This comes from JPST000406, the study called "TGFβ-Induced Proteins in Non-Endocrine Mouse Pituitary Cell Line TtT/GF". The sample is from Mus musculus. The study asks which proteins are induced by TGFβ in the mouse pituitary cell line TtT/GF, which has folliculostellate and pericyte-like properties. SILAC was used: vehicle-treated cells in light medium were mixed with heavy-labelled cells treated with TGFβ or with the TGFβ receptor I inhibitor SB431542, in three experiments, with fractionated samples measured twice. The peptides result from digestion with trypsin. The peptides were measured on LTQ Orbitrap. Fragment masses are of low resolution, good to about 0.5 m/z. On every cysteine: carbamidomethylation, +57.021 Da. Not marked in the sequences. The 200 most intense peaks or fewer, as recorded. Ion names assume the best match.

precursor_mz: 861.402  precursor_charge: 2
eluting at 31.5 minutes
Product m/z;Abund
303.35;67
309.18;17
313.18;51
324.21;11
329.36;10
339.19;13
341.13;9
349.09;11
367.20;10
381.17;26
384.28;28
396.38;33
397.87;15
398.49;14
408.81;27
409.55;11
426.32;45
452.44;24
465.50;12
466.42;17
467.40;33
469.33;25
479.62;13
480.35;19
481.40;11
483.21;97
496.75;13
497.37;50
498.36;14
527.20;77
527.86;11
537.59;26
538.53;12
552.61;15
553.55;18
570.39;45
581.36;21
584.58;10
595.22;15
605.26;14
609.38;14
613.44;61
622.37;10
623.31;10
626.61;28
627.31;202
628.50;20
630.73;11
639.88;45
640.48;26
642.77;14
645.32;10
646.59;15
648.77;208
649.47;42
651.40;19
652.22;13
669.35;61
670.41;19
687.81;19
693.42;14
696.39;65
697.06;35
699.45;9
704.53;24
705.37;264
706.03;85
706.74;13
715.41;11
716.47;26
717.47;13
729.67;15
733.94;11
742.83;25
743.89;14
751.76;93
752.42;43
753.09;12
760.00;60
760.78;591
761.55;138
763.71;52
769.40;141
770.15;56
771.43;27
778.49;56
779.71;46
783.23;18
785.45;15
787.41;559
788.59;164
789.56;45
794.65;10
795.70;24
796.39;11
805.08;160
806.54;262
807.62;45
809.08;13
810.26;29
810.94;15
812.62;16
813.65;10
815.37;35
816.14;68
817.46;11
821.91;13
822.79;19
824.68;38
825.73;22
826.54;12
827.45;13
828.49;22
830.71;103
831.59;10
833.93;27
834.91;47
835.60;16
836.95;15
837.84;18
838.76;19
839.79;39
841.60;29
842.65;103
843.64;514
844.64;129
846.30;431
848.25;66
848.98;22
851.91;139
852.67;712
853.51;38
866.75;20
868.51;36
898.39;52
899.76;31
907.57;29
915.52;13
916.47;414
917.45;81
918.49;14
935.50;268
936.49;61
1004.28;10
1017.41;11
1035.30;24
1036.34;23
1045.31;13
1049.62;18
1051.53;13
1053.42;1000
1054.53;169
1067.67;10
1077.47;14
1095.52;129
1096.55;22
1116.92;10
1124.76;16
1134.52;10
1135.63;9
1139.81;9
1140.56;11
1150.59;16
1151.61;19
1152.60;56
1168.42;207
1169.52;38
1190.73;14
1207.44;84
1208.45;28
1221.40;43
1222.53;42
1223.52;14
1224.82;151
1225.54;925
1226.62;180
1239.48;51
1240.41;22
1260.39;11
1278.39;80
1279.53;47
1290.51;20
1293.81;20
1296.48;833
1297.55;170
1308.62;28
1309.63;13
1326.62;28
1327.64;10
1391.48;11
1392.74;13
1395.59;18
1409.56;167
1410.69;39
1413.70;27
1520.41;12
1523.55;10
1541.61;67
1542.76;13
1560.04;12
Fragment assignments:
  396.38 y3 +SQR(+6)
  483.21 y4 +S
  570.39 y5 +S
  627.31 y6 +G
  787.41 y7 +C
  916.47 y8 +E
  1053.42 y9 +H
  1168.42 y10 +D
  1225.54 y11 +G
  1296.48 y12 +A
  648.77 y12 2+
  1409.56 y13 +I
  705.37 y13 2+
  805.08 y15 2+ +AQ
  313.18 b3 +LAQ
  426.32 b4 +I
  497.37 b5 +A
  669.35 b7 +GD
  806.54 b8 +H
  935.50 b9 +E
  1095.52 b10 +C
  1152.60 b11 +G
  1239.48 b12 +S
  1326.62 b13 +S
  1413.70 b14 +S
  1541.61 b15 +Q
  898.39 y8-H2O
  1207.44 y11-H2O
  1308.62 b13-H2O
  469.33 a5
  769.40 y7-H2O or y14 2+
  852.67 p-H2O 2+
  498.36 b5 isotope
  628.50 y6 isotope
  670.41 b7 isotope
  788.59 y7 isotope
  807.62 b8 isotope
  936.49 b9 isotope
  1054.53 y9 isotope
  1096.55 b10 isotope
  1169.52 y10 isotope
  1226.62 y11 isotope
  1240.41 b12 isotope
  1297.55 y12 isotope
  1327.64 b13 isotope
  1410.69 y13 isotope
  1542.76 b15 isotope
Leading candidate: LAQIAGDHECGSSSQR(+6)
Conf.: high
Also possible: n/a
Modified residues: a heavy SILAC label on R16; Chemical formula: C61[13C]6H110N24O27S; Monoisotopic mass: 1720.7894 Da; Cleavages seen: 14 of 15; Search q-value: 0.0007; Source protein: Inner nuclear membrane protein Man1 (Lemd3, Q9WU40); Protein positions: 548-563; Taxon: Mus musculus; Residues whose order the peaks leave open: A2-Q3